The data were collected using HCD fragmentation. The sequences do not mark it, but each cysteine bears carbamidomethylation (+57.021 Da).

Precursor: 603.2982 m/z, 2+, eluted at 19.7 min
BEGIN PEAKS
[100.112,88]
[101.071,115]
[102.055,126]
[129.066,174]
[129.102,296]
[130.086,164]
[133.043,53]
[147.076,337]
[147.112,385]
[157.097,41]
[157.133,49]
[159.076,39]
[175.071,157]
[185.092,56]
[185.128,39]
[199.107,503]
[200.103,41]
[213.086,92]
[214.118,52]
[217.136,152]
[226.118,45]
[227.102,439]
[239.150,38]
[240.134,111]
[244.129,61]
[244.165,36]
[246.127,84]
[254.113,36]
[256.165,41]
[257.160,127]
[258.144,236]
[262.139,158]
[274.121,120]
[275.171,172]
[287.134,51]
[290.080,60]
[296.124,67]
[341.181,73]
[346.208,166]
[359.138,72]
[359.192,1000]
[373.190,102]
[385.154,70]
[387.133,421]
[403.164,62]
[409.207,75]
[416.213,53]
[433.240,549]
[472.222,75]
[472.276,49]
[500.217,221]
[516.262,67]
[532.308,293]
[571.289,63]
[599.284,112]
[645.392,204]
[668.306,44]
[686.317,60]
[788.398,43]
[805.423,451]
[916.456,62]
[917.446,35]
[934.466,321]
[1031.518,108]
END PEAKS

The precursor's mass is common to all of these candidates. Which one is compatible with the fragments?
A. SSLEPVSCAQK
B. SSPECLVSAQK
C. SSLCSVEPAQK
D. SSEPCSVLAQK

The answer is B. Match counts for b and y ions: 6 for A, 11 for B, 6 for C and 8 for D.

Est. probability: 0.99
Peak labels:
101.071 → imm(Q)
102.055 → imm(E)
129.102 → y1-H2O
130.086 → y1-NH3
133.043 → imm(C(cam))
147.076 → a2
147.112 → y1
157.097 → int SP-CO
159.076 → int SA
175.071 → b2
185.092 → int SP
199.107 → int PE-CO
200.103 → int AQ
227.102 → int PE
244.129 → a3
246.127 → int CL-CO
254.113 → b3-H2O
257.160 → y2-H2O
258.144 → y2-NH3
274.121 → int CL
275.171 → y2
287.134 → int SAQ
290.080 → int EC
346.208 → y3
373.190 → int CLV
385.154 → int ECL-H2O
387.133 → int PEC
403.164 → int ECL
416.213 → y4-NH3
433.240 → y4
500.217 → int PECL
516.262 → y9++
532.308 → y5
599.284 → int PECLV
645.392 → y6
686.317 → int PECLVS
788.398 → y7-NH3
805.423 → y7
916.456 → y8-H2O
917.446 → y8-NH3
934.466 → y8
1031.518 → y9